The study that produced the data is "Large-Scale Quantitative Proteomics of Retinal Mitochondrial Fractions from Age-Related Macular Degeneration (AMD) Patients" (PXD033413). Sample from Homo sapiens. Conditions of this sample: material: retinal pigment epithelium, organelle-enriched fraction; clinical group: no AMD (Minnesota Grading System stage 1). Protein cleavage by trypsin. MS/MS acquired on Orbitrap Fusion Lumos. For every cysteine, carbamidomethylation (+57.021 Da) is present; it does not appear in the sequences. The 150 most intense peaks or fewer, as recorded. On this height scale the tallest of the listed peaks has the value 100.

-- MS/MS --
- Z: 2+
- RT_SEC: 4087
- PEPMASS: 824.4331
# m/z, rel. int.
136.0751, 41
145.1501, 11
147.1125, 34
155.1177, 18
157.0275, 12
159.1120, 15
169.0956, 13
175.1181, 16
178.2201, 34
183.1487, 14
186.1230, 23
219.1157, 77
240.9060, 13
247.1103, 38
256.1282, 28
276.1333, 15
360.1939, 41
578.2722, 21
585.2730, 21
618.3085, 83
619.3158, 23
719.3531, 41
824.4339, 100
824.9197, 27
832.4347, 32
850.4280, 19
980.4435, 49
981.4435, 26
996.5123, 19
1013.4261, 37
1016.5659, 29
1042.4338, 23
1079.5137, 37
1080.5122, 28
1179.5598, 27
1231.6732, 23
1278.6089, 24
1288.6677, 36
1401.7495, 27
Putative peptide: M(ox)VLGSQALLTPTSADK [firm]
Modifications: oxidation on M1; Molecular formula: C70H122N18O25S; Calculated monoisotopic mass: 1646.8549 Da; Share of listed intensity explained: 47%; Bonds covered: 7 of 15; Source protein: 2-hydroxyacyl-CoA lyase 2 (ILVBL, A1L0T0); Precursor neutral mass: 1646.852 Da; Cleavage: one end was not made by the enzyme
Ions assigned: 147.1125 -> y1+; 618.3085 -> y6+; 719.3531 -> y7+; 832.4347 -> y8+; 1016.5659 -> y10+; 1288.6677 -> y13+; 1401.7495 -> y14+; 247.1103 -> b2+; 360.1939 -> b3+; 219.1157 -> a2+; 824.4339 -> p++; 619.3158 -> y6+ isotope